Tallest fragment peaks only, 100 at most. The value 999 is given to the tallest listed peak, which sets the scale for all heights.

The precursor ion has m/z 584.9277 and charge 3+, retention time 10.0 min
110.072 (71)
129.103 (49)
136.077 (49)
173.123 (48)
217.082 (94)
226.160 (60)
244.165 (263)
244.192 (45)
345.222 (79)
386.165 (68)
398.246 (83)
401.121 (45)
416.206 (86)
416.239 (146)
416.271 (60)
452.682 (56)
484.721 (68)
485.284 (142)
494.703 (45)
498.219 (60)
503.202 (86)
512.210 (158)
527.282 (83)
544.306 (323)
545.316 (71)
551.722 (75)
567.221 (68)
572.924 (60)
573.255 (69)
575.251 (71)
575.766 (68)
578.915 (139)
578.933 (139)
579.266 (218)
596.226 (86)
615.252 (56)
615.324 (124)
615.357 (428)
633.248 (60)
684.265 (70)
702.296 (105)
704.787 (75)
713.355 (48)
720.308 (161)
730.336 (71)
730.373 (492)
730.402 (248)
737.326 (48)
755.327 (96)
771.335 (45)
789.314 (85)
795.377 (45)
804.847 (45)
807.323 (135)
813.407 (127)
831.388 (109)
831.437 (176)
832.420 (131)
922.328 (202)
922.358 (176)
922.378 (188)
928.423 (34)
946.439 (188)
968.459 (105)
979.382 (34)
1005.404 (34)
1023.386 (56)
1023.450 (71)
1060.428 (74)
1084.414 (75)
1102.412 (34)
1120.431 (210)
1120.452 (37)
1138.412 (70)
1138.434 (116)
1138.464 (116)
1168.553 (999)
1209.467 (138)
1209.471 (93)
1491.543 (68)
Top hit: GSYHSTSSDTDAQATPK
Chance of being right: 99%
Lower-ranked matches: none
Calculated monoisotopic mass: 1751.7598 Da
Error: +0.8 ppm
Matched intensity: 56%
Protein match: Uncharacterized protein (T265_06287, A0A074ZSY9)
Residues: 431-447
Taxon: Opisthorchis viverrini
Order taken from the database: G1-S2, Y3-T6, P16-K17
Peak annotations:
m/z 110.072: immonium H
m/z 129.103: y1-H2O
m/z 136.077: immonium Y
m/z 217.082: internal-DT
m/z 244.165: y2
m/z 345.222: y3
m/z 386.165: internal-DAQA
m/z 398.246: y4-H2O
m/z 416.206: y8++
m/z 416.239: y4
m/z 452.682: b9-H2O++
m/z 503.202: b10-H2O++
m/z 512.210: b10++
m/z 527.282: y5-NH3
m/z 544.306: y5
m/z 545.316: y5 isotope
m/z 578.933: p-H2O+++
m/z 579.266: p-NH3+++
m/z 596.226: b12-H2O++
m/z 615.252: b6-H2O
m/z 615.357: y6
m/z 633.248: b6
m/z 702.296: b7-H2O
m/z 704.787: b14++
m/z 713.355: y7-NH3
m/z 720.308: b7
m/z 730.373: y7
m/z 755.327: b15++
m/z 789.314: b8-H2O
m/z 804.847: y15++
m/z 807.323: b8
m/z 813.407: y8-H2O
m/z 831.437: y8
m/z 922.358: b9
m/z 928.423: y9-H2O
m/z 946.439: y9
m/z 1005.404: b10-H2O
m/z 1023.386: b10
m/z 1120.431: b11-H2O
m/z 1138.434: b11
m/z 1209.467: b12
m/z 1491.543: b15-H2O

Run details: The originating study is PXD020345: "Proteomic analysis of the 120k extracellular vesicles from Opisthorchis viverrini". The specimen is from Opisthorchis viverrini. Recorded for this sample: material: 120k extracellular vesicles from adult worm excretory/secretory products; medium: RPMI 1640 with 1% glucose; extract: intravesicular cargo proteins (sonication release); fraction: gel slice 2. Protease for the digest: trypsin. Data were collected on TripleTOF 6600.